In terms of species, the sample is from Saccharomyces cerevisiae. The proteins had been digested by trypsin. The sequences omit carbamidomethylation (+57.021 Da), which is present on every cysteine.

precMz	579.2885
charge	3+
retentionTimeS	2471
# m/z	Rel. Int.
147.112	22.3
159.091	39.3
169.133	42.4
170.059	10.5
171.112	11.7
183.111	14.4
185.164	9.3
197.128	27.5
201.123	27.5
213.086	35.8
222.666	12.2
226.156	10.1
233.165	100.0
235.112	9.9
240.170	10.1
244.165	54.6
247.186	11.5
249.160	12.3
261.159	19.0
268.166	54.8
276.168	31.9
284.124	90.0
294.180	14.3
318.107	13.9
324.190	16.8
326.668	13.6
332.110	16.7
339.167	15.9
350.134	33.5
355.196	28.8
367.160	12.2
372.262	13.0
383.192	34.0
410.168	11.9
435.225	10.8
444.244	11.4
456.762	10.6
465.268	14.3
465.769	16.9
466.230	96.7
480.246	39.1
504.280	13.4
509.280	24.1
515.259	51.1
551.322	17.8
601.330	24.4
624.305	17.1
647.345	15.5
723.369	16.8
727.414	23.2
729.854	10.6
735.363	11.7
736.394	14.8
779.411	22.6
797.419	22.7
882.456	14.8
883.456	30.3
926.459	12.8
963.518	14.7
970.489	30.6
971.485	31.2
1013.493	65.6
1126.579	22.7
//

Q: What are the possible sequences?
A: FIEGYISEDYFKPK - high

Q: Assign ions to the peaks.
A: {"y(1)+": 147.112, "y(2)+": 244.165, "y(3)+": 372.262, "y(6)+": 797.419, "y(7)+": 926.459, "y(8)+": 1013.493, "y(9)+": 1126.579, "b(2)+": 261.159, "b(6)+": 723.369, "y(2)-H2O+": 226.156, "y(6)-H2O+": 779.411, "a(2)+": 233.165, "int. SED": 332.110, "int. EGY": 350.134}

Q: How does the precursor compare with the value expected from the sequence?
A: Compared with the calculated m/z (579.2908), the error amounts to -3.9 ppm.